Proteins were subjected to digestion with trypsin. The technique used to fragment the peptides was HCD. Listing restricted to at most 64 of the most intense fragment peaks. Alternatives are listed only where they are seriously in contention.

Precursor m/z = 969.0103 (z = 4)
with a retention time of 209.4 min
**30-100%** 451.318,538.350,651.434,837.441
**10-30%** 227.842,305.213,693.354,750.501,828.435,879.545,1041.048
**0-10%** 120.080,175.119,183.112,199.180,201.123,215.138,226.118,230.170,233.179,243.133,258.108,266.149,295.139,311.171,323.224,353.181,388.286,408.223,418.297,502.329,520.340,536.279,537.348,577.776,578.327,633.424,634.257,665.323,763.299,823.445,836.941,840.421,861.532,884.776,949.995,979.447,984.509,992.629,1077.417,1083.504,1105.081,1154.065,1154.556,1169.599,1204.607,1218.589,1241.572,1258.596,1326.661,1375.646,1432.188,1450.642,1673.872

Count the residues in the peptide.
The peptide has 26 residues.

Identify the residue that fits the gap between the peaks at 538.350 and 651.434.
Gap: 113.084 | Match: leucine or isoleucine (L/I) | Residue mass: 113.084

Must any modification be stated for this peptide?
Yes: a TMTpro tag on the N-terminus, carbamidomethylation on C2, a TMTpro tag on K9, phosphorylation on S12 and a TMTpro tag on K26.

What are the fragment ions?
837.441 -> b9++, 538.350 -> y2, 451.318 -> y1, 651.434 -> y3, 1041.048 -> b13-H3PO4++, 750.501 -> y4, 693.354 -> b3, 305.213 -> whole tag, 828.435 -> b9-H2O++, 879.545 -> y5, 949.995 -> b11++, 243.133 -> IE internal, 1154.556 -> b14++ isotope, 418.297 -> b1, 984.509 -> b12-H3PO4++, 992.629 -> y6, 1218.589 -> b15++, 120.080 -> immonium F, 1083.504 -> b6, 840.421 -> b4, 1673.872 -> b9, 226.118 -> PQ internal, 201.123 -> SI internal, 1169.599 -> b15-H3PO4++, 1241.572 -> b8, 1154.065 -> b14++, 763.299 -> PQS(ph)IQE internal, 520.340 -> y2-H2O, 861.532 -> y5-H2O, 578.327 -> b2, 1105.081 -> b14-H3PO4++, 1375.646 -> b19-H2O++, 633.424 -> y3-H2O, 634.257 -> PQS(ph)IQ internal, 215.138 -> IE-CO internal, 183.112 -> SI-H2O internal, 1432.188 -> b20-H2O++, 258.108 -> QE internal

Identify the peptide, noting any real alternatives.
* (tmtpro)-IC(cam)DFENASK(tmtpro)PQS(ph)IQESTGSIIEVLSK(tmtpro)	near certain

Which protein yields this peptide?
Peroxisomal multifunctional enzyme type 2 (HSD17B4, P51659), residues 276 to 301.

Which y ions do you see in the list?
y1, y2, y3, y4, y5 and y6.